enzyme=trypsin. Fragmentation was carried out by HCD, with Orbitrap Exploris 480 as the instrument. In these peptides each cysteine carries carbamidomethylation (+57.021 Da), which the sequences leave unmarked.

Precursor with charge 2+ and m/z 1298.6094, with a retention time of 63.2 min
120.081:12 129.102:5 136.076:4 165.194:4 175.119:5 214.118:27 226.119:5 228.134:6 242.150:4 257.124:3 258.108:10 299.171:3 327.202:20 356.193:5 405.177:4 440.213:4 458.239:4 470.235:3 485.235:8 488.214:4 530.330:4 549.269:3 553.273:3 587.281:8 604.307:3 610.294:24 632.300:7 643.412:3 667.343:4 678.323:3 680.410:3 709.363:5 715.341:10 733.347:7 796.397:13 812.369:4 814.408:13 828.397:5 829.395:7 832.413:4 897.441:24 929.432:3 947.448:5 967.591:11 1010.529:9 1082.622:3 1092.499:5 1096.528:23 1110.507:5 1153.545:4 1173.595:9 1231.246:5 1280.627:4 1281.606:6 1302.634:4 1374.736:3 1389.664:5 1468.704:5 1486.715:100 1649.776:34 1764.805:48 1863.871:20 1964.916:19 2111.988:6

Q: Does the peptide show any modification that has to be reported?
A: No.

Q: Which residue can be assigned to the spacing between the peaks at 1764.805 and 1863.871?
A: The interval measures 99.066 and matches valine (V), residue mass 99.068.

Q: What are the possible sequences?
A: GGIQEFTVDYPSEYITSVGGSFSR (confident, 99%)

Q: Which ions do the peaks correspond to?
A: y14 (1486.715), y16 (1764.805), y15 (1649.776), internal-VGG (214.118), y6 (610.294), y9 (897.441), y17 (1863.871), y18 (1964.916), b8-H2O (814.408), y8 (796.397), immonium F (120.081), internal-QE (258.108), b7-H2O (715.341), y10 (1010.529), y11 (1173.595), b5 (485.235), b6 (632.300), b7 (733.347), y19 (2111.988), b3 (228.134), y7 (709.363), b10 (1110.507), y13 (1389.664), b4 (356.193), b10-H2O (1092.499), b9 (947.448), y1 (175.119), y14-H2O (1468.704), internal-QEF (405.177), y12 (1302.634), immonium Y (136.076), b8 (832.413), internal-IQ (242.150), internal-GIQ (299.171), a6 (604.307), b9-H2O (929.432), y5 (553.273)